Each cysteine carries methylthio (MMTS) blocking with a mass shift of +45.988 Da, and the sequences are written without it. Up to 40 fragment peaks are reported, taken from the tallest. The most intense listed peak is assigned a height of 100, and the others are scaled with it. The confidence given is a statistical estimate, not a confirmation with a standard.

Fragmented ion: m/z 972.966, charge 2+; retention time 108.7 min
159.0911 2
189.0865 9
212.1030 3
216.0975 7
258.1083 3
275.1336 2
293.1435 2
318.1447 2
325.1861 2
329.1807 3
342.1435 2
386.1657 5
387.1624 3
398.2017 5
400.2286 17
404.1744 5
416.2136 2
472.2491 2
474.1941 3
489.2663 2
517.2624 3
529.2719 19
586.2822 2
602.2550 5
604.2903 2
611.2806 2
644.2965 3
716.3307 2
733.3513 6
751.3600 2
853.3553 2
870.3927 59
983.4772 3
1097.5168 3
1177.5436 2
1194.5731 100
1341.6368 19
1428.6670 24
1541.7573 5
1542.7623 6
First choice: TSSQLSFPNIPEDEPQR, near certain, 99%
Share of listed intensity explained: 91% | Species: Saccharomyces cerevisiae | Order taken from the database: T1-S2, S3-Q4, P11-E12, P15-R17
Peak assignments:
  189.09 b2
  212.10 PN internal
  216.10 SQ internal
  258.11 b3-H2O
  325.19 PNI internal
  329.18 SQL internal
  386.17 b4-H2O
  400.23 y3
  404.17 b4
  416.21 SSQL internal
  489.27 a5
  517.26 b5
  529.27 y4
  586.28 b6-H2O
  604.29 b6
  644.30 y5
  733.35 b7-H2O
  751.36 b7
  870.39 y7
  983.48 y8
  1097.52 y9
  1177.54 y10-NH3
  1194.57 y10
  1341.64 y11
  1428.67 y12
  1541.76 y13
  1542.76 y13 isotope

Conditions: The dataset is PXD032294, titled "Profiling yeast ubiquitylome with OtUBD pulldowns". The biological material was derived from Saccharomyces cerevisiae. The proteins underwent trypsin digestion. Source instrument: Q Exactive.